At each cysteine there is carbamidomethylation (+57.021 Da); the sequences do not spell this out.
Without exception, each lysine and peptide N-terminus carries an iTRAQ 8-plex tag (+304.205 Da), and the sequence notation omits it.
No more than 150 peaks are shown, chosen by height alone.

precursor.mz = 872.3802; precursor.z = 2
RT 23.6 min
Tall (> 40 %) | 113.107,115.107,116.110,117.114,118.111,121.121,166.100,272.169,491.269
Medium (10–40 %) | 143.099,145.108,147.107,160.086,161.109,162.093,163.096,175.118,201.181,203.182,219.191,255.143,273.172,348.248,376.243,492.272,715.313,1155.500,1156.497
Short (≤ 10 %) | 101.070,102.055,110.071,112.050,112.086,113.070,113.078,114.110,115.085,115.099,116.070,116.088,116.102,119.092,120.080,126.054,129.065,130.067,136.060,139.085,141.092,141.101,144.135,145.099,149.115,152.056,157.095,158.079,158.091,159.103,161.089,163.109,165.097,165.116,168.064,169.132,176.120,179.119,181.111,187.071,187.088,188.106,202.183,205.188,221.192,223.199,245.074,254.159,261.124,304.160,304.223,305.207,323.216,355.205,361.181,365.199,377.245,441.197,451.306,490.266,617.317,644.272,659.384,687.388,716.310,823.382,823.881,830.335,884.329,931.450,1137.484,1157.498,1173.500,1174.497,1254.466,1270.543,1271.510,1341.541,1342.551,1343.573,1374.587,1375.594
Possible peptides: {"ADPVEDACET[+79.9663]PR": "firm, 99%"}
Modifications: phosphorylation on T10
Chemical formula: C61[13C]7H111N19[15N]O29PS
Precursor error: -1.8 ppm
Matched intensity: 65%
Source protein: AT24804p (CG31025, Q6NN96)
Position in protein: 552-563
Precursor neutral mass: 1742.746 Da
Order taken from the database: P3-V4, E5-D6, A7-T10
Matched peaks: immonium E at 102.06, immonium R-NH3 at 112.09, tag reporter at 113.11, tag reporter at 114.11, tag reporter at 115.11, tag reporter at 116.10, tag reporter at 116.11, tag reporter at 117.11, tag reporter at 118.11, tag reporter at 121.12, y1-NH3 at 158.09, y1 at 175.12, y1 iso1 at 176.12, ED internal at 245.07, y2-H2O at 254.16, y2-NH3 at 255.14, y2 at 272.17, y2 iso1 at 273.17, whole tag at 305.21, a1 at 348.25, y3-H3PO4 at 355.21, b1 at 376.24, b1 iso1 at 377.25, b2 at 491.27, b2 iso1 at 492.27, y5-H3PO4 at 644.27, b4 at 687.39, y6-H3PO4 at 715.31, parent-H3PO4(2+) at 823.38, parent-H3PO4(2+) iso1 at 823.88, y7-H3PO4 at 830.34, b6 at 931.45, y10-H3PO4 at 1155.50, y10-H3PO4 iso1 at 1156.50, y10-H3PO4 iso2 at 1157.50, b10-H3PO4 at 1374.59, b10-H3PO4 iso1 at 1375.59

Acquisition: The sample analysed here came from Drosophila melanogaster. Proteins were proteolysed with trypsin. MS instrument: Q Exactive HF | fragmentation: HCD.